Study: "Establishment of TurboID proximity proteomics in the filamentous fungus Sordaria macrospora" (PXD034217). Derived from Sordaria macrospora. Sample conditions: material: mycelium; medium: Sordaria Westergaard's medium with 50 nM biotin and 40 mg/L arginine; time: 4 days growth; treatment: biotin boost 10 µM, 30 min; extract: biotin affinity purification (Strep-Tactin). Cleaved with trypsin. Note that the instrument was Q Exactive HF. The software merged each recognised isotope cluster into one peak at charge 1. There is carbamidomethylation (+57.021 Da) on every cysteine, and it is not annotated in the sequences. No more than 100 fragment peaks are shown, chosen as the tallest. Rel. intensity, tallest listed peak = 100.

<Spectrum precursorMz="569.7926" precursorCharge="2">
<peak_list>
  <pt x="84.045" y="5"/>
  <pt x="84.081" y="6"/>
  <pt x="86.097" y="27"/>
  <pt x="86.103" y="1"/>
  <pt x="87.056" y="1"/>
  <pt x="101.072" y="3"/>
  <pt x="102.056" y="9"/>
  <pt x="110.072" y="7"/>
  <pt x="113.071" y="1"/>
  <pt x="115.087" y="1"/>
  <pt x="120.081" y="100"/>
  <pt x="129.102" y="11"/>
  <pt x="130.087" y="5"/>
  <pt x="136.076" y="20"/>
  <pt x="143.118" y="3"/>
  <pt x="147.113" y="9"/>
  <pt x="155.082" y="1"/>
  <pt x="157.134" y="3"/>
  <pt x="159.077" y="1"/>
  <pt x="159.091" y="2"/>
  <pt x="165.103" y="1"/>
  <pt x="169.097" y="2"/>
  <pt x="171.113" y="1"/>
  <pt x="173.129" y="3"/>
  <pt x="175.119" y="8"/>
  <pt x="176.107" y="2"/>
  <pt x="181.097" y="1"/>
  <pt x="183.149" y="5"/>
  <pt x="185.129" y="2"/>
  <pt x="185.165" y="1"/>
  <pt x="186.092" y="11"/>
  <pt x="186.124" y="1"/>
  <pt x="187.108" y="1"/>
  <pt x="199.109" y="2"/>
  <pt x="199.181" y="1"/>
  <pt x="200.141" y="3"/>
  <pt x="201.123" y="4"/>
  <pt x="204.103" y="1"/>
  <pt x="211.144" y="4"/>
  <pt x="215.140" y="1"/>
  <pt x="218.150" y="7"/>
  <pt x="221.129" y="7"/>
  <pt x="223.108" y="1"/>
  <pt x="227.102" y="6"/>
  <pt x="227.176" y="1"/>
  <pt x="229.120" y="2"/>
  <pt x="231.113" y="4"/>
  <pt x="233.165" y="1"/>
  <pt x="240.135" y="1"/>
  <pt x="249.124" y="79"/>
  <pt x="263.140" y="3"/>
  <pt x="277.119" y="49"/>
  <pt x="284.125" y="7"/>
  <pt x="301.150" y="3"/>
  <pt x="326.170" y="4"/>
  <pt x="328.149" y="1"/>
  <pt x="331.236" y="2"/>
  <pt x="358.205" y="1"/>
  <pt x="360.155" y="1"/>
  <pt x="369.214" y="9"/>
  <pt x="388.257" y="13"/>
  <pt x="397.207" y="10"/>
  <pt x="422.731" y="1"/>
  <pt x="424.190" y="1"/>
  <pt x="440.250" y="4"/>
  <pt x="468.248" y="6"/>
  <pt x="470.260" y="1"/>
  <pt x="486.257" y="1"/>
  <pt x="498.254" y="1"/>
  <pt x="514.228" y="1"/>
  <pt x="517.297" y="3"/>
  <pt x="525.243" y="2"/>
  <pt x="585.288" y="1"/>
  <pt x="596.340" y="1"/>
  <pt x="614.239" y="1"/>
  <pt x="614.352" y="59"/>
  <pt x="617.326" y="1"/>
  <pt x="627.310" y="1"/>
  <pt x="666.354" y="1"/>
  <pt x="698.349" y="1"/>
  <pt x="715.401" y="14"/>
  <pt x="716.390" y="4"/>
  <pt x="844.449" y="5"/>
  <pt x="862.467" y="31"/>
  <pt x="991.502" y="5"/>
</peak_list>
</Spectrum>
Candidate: FEFTPEGIAK, 0.99
Formula: C54H79N11O16
Precursor error: +0.0 ppm
Explained intensity: 78%
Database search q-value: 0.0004
Protein: Transketolase (SMACR_04018, A0A8S8ZPE7)
Organism: Sordaria macrospora
Measured neutral mass: 1137.571 Da
Residues whose order the peaks leave open: none
Labelled peaks: {"147.113": "y1", "218.150": "y2", "331.236": "y3", "388.257": "y4", "517.297": "y5", "614.352": "y6", "715.401": "y7", "358.205": "y7++", "862.467": "y8", "991.502": "y9", "277.119": "b2", "424.190": "b3", "525.243": "b4", "129.102": "y1-H2O", "130.087": "y1-NH3", "200.141": "y2-H2O", "201.123": "y2-NH3", "596.340": "y6-H2O", "844.449": "y8-H2O", "422.731": "y8-H2O++", "249.124": "a2", "143.118": "GI-CO internal", "157.134": "IA-CO internal", "171.113": "GI internal", "181.097": "TP-H2O internal", "185.129": "IA internal", "199.109": "TP internal", "227.102": "PE internal", "284.125": "PEG internal", "328.149": "TPE internal", "397.207": "PEGI internal", "468.248": "PEGIA internal", "84.045": "E-H2O immonium", "84.081": "K-NH3 immonium", "86.097": "L/I immonium", "102.056": "E immonium", "120.081": "F immonium"}